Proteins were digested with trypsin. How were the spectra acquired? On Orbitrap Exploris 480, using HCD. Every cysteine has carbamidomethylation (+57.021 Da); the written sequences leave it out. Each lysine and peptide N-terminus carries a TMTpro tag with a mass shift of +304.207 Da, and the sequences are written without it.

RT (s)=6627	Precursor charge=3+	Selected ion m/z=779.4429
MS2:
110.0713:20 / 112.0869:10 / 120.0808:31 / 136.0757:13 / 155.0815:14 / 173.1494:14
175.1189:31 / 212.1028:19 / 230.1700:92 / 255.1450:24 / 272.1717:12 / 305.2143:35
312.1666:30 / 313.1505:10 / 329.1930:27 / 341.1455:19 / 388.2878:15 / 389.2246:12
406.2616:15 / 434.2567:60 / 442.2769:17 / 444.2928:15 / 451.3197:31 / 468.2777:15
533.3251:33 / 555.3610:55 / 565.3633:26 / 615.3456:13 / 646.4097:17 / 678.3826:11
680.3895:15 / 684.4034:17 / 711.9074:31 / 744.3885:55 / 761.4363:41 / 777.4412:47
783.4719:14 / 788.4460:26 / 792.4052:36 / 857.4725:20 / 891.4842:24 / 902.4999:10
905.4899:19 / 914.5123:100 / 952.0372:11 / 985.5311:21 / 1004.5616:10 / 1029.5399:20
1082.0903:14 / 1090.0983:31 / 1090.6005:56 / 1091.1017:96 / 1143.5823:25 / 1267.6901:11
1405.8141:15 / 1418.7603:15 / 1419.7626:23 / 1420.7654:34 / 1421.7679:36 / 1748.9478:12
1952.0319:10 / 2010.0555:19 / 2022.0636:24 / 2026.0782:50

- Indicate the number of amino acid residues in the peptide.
  Residues: 15.

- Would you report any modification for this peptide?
  No, there is none to report.

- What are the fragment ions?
  175.1189 y(1) +R
272.1717 y(2) +P
329.1930 y(3) +G
442.2769 y(4) +L
555.3610 y(5) +L
684.4034 y(6) +E
783.4719 y(7) +V
914.5123 y(8) +M
1029.5399 y(9) +D
1143.5823 y(10) +N
788.4460 y(11)^2+ +K
902.4999 y(13)^2+ +LD
952.0372 y(14)^2+ +V
434.2567 b(1) +E
533.3251 b(2) +V
646.4097 b(3) +L
761.4363 b(4) +D
711.9074 b(7)^2+ +KND
891.4842 b(10)^2+ +MVE
1004.5616 b(12)^2+ +LL
255.1450 y(2)-NH3
312.1666 y(3)-NH3
406.2616 a(1)
155.0815 int. GP
112.0869 Imm-R-NH3
305.2143 whole tag

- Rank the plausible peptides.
  EVLDKNDMVELLGPR (confidence 0.99)

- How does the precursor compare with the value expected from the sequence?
  Error +0.1 ppm vs. calculated m/z 779.4428.

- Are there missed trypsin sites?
  1, namely after K5.